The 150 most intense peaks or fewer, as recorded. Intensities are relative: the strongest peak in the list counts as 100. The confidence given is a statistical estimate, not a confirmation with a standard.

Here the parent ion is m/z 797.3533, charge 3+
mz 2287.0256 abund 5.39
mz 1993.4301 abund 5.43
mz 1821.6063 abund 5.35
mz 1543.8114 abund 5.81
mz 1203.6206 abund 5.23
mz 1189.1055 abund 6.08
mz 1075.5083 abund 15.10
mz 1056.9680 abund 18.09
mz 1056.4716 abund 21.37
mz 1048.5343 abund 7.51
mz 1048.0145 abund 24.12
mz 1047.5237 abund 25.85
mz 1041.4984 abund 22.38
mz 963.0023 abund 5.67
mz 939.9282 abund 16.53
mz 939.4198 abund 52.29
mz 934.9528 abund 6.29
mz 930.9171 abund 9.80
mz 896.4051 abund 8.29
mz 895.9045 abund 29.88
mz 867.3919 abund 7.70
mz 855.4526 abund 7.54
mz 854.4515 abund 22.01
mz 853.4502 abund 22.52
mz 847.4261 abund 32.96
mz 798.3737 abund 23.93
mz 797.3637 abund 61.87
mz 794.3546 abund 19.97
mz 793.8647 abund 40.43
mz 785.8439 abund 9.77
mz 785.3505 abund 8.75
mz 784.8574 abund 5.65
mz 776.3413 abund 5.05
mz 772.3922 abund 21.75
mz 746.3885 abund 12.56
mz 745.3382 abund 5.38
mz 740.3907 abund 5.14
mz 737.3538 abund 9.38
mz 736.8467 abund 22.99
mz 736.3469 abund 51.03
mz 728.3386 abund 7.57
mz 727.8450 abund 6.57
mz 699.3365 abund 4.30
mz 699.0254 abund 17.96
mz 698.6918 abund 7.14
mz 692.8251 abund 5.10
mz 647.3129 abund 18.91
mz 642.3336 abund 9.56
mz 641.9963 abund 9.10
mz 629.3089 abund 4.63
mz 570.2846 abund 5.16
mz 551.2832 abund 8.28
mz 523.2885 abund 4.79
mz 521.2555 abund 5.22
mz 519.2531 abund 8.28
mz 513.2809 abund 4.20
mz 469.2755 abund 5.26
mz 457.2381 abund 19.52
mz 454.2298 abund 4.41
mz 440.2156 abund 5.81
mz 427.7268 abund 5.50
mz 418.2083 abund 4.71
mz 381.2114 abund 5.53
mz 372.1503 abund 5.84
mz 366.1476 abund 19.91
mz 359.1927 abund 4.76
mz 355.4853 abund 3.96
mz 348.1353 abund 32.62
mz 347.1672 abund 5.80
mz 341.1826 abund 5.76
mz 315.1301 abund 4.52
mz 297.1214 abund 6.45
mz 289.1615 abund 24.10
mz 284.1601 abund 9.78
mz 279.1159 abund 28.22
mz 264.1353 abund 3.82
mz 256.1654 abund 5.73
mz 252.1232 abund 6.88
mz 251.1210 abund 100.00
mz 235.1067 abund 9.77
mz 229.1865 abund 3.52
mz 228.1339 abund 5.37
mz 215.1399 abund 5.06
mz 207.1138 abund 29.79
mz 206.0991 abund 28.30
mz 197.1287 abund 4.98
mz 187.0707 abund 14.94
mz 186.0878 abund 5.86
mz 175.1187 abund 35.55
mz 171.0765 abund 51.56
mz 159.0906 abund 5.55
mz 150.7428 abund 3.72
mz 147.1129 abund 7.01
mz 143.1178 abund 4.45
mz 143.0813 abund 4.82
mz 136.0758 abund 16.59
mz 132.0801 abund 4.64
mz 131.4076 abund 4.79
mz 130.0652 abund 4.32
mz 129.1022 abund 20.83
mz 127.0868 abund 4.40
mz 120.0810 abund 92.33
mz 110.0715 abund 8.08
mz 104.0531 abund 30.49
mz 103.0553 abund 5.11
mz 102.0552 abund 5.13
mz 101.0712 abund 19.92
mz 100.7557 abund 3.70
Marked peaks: 175.1187 (y1 +R), 289.1615 (y2 +N), 418.2083 (y3 +E), 519.2531 (y4 +T), 647.3129 (y5 +Q), 847.4261 (y7 +TV), 1041.4984 (y8 +H(cam)), 521.2555 (y8 2+), 692.8251 (y11 2+ +TNQ), 736.3469 (y12 2+ +S), 793.8647 (y13 2+ +D), 867.3919 (y14 2+ +F), 895.9045 (y15 2+ +G), 939.4198 (y16 2+ +S), 1056.4716 (y18 2+ +SF), 279.1159 (b2 +MF), 366.1476 (b3 +S), 784.8574 (y13-H2O 2+), 785.3505 (y13-NH3 2+), 930.9171 (y16-NH3 2+), 348.1353 (b3-H2O), 251.1210 (a2), 207.1138 (internal FS-CO), 228.1339 (internal VQ), 235.1067 (internal FS), 101.0712 (Imm-Q), 102.0552 (Imm-E), 104.0531 (Imm-M), 110.0715 (Imm-H), 120.0810 (Imm-F), 252.1232 (a2 M+1), 736.8467 (y12 2+ M+1), 737.3538 (y12 2+ M+2), 896.4051 (y15 2+ M+1), 939.9282 (y16 2+ M+1), 1056.9680 (y18 2+ M+1)
Call: MFSFSGFDSTNQH(cam)TVQTENR
Match confidence: 90%
Other possibilities: none close
Modified residues: carbamidomethylation on H13; Theoretical neutral mass: 2389.0393 Da; Error: -0.5 ppm; Intensity explained: 54%; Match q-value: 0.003; Protein match: DnaJ homolog subfamily B member 9 (DNAJB9, Q9UBS3)

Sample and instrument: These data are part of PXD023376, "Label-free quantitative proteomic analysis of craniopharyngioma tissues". The sample is from Homo sapiens. Enzyme used for proteolysis: trypsin. Data were collected with HCD fragmentation on Q Exactive Plus.